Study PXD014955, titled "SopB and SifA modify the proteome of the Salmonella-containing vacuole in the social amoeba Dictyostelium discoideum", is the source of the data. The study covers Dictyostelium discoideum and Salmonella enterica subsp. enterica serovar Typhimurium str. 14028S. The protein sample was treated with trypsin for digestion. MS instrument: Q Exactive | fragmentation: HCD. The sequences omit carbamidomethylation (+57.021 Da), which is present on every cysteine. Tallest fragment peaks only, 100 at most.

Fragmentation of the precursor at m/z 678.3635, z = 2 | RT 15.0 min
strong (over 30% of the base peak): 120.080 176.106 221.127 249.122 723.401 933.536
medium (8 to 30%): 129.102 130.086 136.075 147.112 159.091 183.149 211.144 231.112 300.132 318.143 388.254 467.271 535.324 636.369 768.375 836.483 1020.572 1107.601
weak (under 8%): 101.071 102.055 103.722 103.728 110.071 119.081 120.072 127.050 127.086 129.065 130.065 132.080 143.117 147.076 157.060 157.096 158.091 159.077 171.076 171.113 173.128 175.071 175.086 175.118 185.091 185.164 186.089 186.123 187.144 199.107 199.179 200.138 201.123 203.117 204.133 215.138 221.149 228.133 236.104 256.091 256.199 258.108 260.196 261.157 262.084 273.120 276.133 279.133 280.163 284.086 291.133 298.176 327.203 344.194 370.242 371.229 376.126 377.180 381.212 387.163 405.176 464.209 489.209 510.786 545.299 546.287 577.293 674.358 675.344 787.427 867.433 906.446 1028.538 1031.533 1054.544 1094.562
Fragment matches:
mz,ion
101.07,immonium Q
120.08,immonium F
129.10,y1-H2O
130.09,y1-NH3
147.08,int SS-CO
147.11,y1
157.06,int SS-H2O
157.10,int SP-CO
173.13,int IS-CO
175.07,int SS
183.15,int PI-CO
185.09,int SP
201.12,int IS
211.14,int PI
221.13,a2
231.11,b2-H2O
249.12,b2
260.20,y2
276.13,int FQ
280.16,int SPI-H2O
298.18,int SPI
318.14,b3-H2O
370.24,y3-H2O
371.23,y3-NH3
377.18,int TFQ
388.25,y3
405.18,b4-H2O
464.21,int STFQ
467.27,y8²⁺
510.79,y9²⁺
535.32,y4
545.30,y10-H2O²⁺
546.29,int PISTF
636.37,y5
723.40,y6
836.48,y7
933.54,y8
1020.57,y9
1107.60,y10
Candidate peptides:
* FTSSPISTFQIK [99%]
Mods: none | Chemical formula: C63H98N14O19 | Mass error: -0.6 ppm | Protein match: C2 domain-containing protein (DDB_G0274273, Q86J14) | Organism: Dictyostelium discoideum | Observed mass: 1354.712 Da | Order not shown by the fragments: F1-T2